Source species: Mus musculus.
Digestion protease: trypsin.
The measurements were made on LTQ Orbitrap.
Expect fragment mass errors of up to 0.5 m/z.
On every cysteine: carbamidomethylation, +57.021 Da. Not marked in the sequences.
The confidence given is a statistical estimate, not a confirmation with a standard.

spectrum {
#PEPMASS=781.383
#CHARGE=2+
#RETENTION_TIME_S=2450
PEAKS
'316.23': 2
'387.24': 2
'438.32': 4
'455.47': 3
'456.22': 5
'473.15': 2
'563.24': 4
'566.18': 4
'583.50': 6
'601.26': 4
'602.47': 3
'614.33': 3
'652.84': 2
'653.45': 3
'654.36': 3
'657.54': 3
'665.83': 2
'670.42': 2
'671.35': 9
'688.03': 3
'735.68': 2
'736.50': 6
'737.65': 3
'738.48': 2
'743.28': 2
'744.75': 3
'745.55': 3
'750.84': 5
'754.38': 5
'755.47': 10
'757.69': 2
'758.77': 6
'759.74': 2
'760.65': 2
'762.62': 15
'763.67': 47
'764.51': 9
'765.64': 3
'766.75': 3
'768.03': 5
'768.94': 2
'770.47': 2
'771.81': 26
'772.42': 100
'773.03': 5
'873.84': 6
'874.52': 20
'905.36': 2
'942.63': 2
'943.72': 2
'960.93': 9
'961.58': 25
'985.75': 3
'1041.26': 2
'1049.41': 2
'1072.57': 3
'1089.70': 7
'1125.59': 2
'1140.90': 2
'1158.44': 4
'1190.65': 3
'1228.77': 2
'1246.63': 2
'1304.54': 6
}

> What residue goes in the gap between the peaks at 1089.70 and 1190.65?
The gap comes to 100.95. The residue that fits is threonine (T), residue mass 101.05.

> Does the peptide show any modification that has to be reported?
Yes, it bears a heavy SILAC label on K13.

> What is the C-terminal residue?
Residue: lysine (K).

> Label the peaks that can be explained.
mz,ion
316.23,y2 +YK(+6.02)
387.24,y3 +A
614.33,y5 +NL
874.52,y7 +PY
961.58,y8 +S
1089.70,y9 +Q
1190.65,y10 +T
473.15,b4
601.26,b5 +Q
1246.63,b11
1072.57,y9-NH3
456.22,b4-NH3
671.35,b6-NH3
772.42,parent-H2O²⁺

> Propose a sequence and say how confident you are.
QENTQSPYNLAYK(+6.02), probability 0.99

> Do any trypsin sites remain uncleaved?
Count: 0.

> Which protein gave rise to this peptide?
Renin receptor (Atp6ap2, Q9CYN9), residues 286 to 298.

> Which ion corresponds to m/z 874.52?
The peak at m/z 874.52 belongs to y7, i.e. the last 7 residues (PYNLAYK), charge 1+.

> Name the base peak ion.
Assignment for m/z 772.42: parent-H2O²⁺, i.e. the whole peptide after loss of water.